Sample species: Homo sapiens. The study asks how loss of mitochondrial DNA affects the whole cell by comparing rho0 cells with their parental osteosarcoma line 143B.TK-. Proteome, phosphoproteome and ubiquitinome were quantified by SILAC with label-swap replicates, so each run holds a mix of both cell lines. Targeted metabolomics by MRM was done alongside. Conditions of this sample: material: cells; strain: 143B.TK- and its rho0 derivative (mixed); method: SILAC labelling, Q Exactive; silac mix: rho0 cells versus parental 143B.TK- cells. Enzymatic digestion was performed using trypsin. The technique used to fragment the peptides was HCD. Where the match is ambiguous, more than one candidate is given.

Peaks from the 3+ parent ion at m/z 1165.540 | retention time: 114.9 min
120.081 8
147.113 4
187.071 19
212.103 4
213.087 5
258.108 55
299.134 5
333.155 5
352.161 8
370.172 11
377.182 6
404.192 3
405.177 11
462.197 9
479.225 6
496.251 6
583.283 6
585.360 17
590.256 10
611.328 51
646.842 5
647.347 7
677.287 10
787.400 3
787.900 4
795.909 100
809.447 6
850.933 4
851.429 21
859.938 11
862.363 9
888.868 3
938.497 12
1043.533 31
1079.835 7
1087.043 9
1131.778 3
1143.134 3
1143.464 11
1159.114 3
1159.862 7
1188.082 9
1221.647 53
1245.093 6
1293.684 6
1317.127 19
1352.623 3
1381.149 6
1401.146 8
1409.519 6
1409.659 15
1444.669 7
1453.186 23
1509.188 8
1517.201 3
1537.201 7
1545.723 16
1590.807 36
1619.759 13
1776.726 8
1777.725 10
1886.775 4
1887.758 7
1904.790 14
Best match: N[Deamidated]AAFGQSGGAGSDSNSPGNVQPNSAPSVESHPVLEK, high, 99%
Modified residues: deamidation on N1
Formula: C145H224N44O57
Calculated monoisotopic mass: 3493.5982 Da
Intensity explained: 89%
Cleavages seen: 20 of 35
From protein: YTH domain-containing family protein 1 (YTHDF1, Q9BYJ9)
Organism: Homo sapiens
Precursor neutral mass: 3493.598 Da
Explained peaks:
- 120.08: immonium F
- 147.11: y_1
- 187.07: b_2
- 212.10: int PN
- 258.11: b_3
- 299.13: int NSP
- 333.16: int FGQ
- 370.17: int PNSA
- 377.18: a_4
- 404.19: int AFGQ
- 405.18: b_4
- 462.20: b_5
- 496.25: int PGNVQ
- 585.36: y_5
- 590.26: b_6
- 611.33: y_11++
- 646.84: y_12++
- 647.35: y_12++ isotope
- 677.29: b_7
- 787.40: y_15-NH3++
- 787.90: y_15-NH3++ isotope
- 795.91: y_15++
- 809.45: y_7
- 850.93: y_16-H2O++
- 851.43: y_16-NH3++
- 859.94: y_16++
- 862.36: b_10
- 938.50: y_8
- 1043.53: y_20++
- 1079.84: y_33+++
- 1087.04: y_21++
- 1159.86: precursor-NH3+++
- 1221.65: y_11
- 1245.09: y_24++
- 1317.13: y_26++
- 1352.62: y_27++
- 1381.15: y_28++
- 1401.15: y_29-NH3++
- 1409.66: y_29++
- 1444.67: y_30-NH3++
- 1453.19: y_30++
- 1517.20: y_31++
- 1537.20: y_32-NH3++
- 1545.72: y_32++
- 1590.81: y_15
- 1776.73: b_20
- 1777.73: b_20 isotope
- 1886.78: b_21-H2O
- 1887.76: b_21-NH3
- 1904.79: b_21